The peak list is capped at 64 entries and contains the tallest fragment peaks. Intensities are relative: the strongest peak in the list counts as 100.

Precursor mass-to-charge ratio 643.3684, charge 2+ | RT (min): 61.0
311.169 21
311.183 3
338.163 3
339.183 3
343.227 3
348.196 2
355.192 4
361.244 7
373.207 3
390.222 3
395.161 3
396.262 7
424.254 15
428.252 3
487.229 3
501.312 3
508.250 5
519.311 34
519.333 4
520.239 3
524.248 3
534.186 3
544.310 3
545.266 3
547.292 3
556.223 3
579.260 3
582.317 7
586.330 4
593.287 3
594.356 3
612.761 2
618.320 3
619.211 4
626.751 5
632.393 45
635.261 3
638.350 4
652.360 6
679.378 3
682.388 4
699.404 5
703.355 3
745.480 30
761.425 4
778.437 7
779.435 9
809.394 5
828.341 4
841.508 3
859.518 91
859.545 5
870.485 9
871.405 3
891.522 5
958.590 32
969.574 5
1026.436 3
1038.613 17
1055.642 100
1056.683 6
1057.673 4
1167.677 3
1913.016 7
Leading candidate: TEPVNILGTTIK (prob. 99%)
Molecular formula: C57H100N14O19
Theoretical neutral mass: 1284.7289 Da
Precursor mass error: -5.2 ppm
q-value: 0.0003
From protein: Sushi domain containing 2 (LOC116035087, A0A8C9Y0K9)
Protein positions: 479-490
Residues the ladder does not order: T1-E2, G8-T9, T10-K12
Peak annotations:
internal PVN	311.169
y3	361.244
internal LGTT	373.207
internal PVNI	424.254
y5	519.311
internal PVNILG	594.356
y6	632.393
y7	745.480
y8-H2O	841.508
y8	859.518
y9	958.590
y10-NH3	1038.613
y10	1055.642

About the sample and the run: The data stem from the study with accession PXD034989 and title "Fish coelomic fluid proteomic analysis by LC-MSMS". Proteins were subjected to digestion with trypsin. Recorded on timsTOF Pro.